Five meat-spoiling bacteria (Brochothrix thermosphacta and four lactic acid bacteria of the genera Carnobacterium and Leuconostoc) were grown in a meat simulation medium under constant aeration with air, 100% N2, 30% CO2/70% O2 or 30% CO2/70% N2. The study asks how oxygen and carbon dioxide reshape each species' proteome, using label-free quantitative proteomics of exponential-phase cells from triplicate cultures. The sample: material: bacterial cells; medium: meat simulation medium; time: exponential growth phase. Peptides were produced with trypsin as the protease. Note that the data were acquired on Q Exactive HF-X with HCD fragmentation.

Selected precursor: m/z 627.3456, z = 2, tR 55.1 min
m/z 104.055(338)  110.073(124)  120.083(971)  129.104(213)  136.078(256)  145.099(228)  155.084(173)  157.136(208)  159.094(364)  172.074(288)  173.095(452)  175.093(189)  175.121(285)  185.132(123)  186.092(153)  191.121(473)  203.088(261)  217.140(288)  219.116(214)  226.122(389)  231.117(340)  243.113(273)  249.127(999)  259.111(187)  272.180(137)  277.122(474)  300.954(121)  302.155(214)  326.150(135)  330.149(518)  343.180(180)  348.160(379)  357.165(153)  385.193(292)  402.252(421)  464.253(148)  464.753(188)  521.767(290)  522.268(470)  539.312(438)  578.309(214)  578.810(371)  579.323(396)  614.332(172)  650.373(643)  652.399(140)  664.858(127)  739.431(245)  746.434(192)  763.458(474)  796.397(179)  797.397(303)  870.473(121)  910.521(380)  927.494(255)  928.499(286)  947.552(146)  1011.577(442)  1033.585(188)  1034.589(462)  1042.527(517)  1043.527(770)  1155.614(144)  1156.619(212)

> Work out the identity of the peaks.
175.121 [y1+ +R], 650.373 [y6+], 763.458 [y7+ +I], 910.521 [y8+ +F], 1011.577 [y9+ +T], 172.074 [b2+ +NG], 243.113 [b3+ +A], 746.434 [y7-NH3+], 326.150 [b4-H2O+], 120.083 [F immonium]

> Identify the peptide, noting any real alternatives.
* NGATFIAASFVR (0.99)
Probably co-isolated: EFAMATALNGMSLHGGLR [z=3] - 277.122 [b2+], 348.160 [b3+], 402.252 [y4+], 539.312 [y5+], 652.399 [y6+], 739.431 [y7+], 870.473 [y8+], 927.494 [y9+]